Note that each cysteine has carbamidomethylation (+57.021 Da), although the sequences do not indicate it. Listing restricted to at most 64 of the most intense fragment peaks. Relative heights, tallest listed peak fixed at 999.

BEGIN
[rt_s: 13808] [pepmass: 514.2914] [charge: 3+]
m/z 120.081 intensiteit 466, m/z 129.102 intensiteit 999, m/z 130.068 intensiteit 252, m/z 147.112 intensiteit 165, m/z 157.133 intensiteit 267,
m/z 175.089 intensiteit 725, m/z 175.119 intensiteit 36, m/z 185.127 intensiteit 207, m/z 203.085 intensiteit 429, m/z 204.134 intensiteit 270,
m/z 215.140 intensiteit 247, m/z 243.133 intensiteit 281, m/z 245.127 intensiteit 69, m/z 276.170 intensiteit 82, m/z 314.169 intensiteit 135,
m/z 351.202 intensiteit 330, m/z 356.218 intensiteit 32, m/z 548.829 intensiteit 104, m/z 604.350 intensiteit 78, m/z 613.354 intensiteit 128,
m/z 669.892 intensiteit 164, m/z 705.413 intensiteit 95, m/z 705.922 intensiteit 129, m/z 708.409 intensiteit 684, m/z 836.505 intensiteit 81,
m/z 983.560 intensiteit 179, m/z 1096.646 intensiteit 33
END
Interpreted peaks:
147.112 y1
204.134 y2
351.202 y3
708.409 y6
836.505 y7
983.560 y8
1096.646 y9
548.829 y9^2+
613.354 y10^2+
669.892 y11^2+
705.413 y12^2+
203.085 b2
129.102 y1-H2O
604.350 y10-H2O^2+
175.089 a2
157.133 internal-AL-CO
185.127 internal-AL
215.140 internal-LE-CO
243.133 internal-LE
245.127 internal-PF
276.170 internal-FK
314.169 internal-ALE
356.218 internal-LEL
120.081 immonium F
Top hit: MALELFKPFIFGK [0.99]
Elemental formula: C77H117N15O16S
Monoisotopic mass: 1539.8523 Da
Protein match: DNA-directed RNA polymerase subunit beta' (rpoC, Q88QP1)
Location: 372-384

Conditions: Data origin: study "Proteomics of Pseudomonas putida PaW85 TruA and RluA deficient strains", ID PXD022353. Species of origin: Pseudomonas putida KT2440. Experimental condition: strain: PaW85 (KT2440 isogenic); material: whole cells; genotype: wild type; medium: M9 glucose + casamino acids; time: mid-log phase. The peptides result from digestion with trypsin. Data were collected on LTQ Orbitrap XL.